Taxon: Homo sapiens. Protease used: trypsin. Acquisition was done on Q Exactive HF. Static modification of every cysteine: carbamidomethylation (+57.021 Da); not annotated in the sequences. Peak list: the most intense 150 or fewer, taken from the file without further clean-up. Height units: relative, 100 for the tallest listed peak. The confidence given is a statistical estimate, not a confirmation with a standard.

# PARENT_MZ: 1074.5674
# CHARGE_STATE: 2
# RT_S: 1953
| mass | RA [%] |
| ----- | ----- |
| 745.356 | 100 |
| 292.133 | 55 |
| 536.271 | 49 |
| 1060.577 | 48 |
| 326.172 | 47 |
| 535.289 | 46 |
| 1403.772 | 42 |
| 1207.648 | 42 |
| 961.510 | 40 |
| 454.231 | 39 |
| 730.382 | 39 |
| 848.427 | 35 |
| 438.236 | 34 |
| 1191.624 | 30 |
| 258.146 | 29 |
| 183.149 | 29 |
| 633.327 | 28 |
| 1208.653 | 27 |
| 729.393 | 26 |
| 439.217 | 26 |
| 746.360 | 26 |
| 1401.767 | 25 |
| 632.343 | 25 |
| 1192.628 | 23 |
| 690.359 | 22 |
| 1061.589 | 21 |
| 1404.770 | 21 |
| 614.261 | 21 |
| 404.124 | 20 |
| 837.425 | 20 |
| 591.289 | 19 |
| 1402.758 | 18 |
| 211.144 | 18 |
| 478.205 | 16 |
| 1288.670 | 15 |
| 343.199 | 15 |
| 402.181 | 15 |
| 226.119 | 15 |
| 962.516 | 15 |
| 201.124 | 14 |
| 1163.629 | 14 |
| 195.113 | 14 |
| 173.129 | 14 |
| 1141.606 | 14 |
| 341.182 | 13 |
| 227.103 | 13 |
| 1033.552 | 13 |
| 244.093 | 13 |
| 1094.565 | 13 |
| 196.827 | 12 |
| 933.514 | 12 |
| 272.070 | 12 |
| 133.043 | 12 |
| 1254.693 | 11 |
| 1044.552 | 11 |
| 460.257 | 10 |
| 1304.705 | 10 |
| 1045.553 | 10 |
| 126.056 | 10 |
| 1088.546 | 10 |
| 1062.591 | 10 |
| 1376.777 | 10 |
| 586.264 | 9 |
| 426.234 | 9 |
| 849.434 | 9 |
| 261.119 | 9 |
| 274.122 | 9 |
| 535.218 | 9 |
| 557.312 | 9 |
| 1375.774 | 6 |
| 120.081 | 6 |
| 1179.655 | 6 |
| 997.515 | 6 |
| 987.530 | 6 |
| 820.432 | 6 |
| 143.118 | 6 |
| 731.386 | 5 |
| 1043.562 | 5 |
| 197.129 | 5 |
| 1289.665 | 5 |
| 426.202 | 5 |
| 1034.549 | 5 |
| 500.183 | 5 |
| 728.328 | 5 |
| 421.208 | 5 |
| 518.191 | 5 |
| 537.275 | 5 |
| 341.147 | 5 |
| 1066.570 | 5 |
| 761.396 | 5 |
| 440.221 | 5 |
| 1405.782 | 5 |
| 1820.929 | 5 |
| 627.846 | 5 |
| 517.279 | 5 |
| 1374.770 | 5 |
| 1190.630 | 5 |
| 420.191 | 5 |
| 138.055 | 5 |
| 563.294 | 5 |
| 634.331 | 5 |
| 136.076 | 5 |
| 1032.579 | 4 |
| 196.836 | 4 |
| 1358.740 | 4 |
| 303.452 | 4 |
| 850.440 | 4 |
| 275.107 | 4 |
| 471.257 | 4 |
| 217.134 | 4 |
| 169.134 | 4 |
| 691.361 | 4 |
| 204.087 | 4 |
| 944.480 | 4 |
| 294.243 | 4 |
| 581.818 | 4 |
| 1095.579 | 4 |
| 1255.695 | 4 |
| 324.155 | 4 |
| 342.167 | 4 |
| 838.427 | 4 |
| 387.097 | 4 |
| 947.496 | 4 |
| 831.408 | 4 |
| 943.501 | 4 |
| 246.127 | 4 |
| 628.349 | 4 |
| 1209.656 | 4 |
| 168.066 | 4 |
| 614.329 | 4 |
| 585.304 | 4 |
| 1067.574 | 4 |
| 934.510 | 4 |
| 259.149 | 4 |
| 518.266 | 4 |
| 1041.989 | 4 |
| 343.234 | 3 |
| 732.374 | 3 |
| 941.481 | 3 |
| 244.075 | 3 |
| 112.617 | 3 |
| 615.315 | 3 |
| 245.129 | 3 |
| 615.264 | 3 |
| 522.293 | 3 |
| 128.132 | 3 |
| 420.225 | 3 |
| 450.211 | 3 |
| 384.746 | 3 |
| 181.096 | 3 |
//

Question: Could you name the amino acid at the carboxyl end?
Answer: That is leucine or isoleucine (L/I).

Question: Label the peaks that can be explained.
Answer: imm F (120.081) | imm C(cam) (133.043) | a2+ (173.129) | b2+ (201.124) | b3+ (258.146) | b3+ isotope (259.149) | y2-H2O+ (274.122) | y2+ (292.133) | internal-PID (326.172) | internal-PEN (341.147) | y3-H2O+ (402.181) | internal-DQC (404.124) | y3+ (420.191) | internal-LPEN (454.231) | internal-PENH (478.205) | y4-NH3+ (518.191) | internal-PVPID (522.293) | y4+ (535.218) | internal-PENHI (591.289) | internal-PIDQC (614.261) | internal-PIDQC isotope (615.264) | internal-PENHIV (690.359) | internal-PENHIV isotope (691.361) | y6-NH3+ (728.328) | y6+ (745.356) | y6+ isotope (746.360) | a8+ (820.432) | b8-NH3+ (831.408) | b8+ (848.427) | b8+ isotope (849.434) | b8+ 2nd isotope (850.440) | a9+ (933.514) | a9+ isotope (934.510) | y8+ (941.481) | b9-H2O+ (943.501) | b9-NH3+ (944.480) | b9+ (961.510) | b9+ isotope (962.516) | a10+ (1032.579) | b10-NH3+ (1043.562) | b10+ (1060.577) | b10+ isotope (1061.589) | b10+ 2nd isotope (1062.591) | y9+ (1088.546) | a11+ (1179.655) | b11-NH3+ (1190.630) | b11+ (1207.648) | b11+ isotope (1208.653) | b11+ 2nd isotope (1209.656) | b12+ (1304.705) | a13+ (1375.774) | a13+ isotope (1376.777) | b13+ (1403.772) | b13+ isotope (1404.770) | b13+ 2nd isotope (1405.782)

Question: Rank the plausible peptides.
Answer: SLGLPENHIVFPVPIDQCI (firm)

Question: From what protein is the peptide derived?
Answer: Neutrophil gelatinase-associated lipocalin (LCN2, P80188), residues 178 to 196.

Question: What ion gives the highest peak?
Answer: You are looking at y6+ at m/z 745.356, which corresponds to the last 6 residues (PIDQCI), charge 1+.

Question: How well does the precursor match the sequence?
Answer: The calculated m/z comes out at 1074.5615, for an error of +5.5 ppm.

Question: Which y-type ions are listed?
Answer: y2, y3, y4, y6, y8 and y9.